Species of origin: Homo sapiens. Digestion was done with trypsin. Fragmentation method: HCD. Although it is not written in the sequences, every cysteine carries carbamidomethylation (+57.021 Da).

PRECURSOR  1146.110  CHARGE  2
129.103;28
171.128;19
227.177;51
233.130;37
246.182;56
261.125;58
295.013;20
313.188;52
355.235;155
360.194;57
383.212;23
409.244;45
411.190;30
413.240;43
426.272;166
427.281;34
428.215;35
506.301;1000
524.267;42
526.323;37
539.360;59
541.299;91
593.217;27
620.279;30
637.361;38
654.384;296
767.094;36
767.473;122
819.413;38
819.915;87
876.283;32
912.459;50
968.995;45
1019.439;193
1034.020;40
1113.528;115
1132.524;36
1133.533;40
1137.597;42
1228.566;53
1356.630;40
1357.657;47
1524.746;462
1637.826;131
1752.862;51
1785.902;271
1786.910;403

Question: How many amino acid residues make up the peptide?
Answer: A total of 21 residues.

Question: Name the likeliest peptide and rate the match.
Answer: ILQALDLPAKDSNGFSDPYVK
Assignment confidence: 0.99
Could also be: none

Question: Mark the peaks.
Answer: 246.182 -> y2 +VK, 409.244 -> y3 +Y, 506.301 -> y4 +P, 912.459 -> y8, 1113.528 -> y10 +SN, 1228.566 -> y11 +D, 1356.630 -> y12 +K, 1524.746 -> y14 +PA, 1637.826 -> y15 +L, 819.413 -> y15^2, 1752.862 -> y16 +D, 968.995 -> y18^2 +AL, 227.177 -> b2 +IL, 355.235 -> b3 +Q, 426.272 -> b4 +A, 539.360 -> b5 +L, 654.384 -> b6 +D, 767.473 -> b7 +L, 1785.902 -> b17, 129.103 -> y1-H2O, 637.361 -> b6-NH3, 1137.597 -> p-NH3^2, 233.130 -> int(PY-CO), 261.125 -> int(PY), 313.188 -> int(LQA), 360.194 -> int(PYV), 413.240 -> int(ALDL), 428.215 -> int(QALD), 1786.910 -> b17 iso1

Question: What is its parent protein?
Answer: Synaptotagmin-3 (SYT3, Q9BQG1), residues 320 to 340.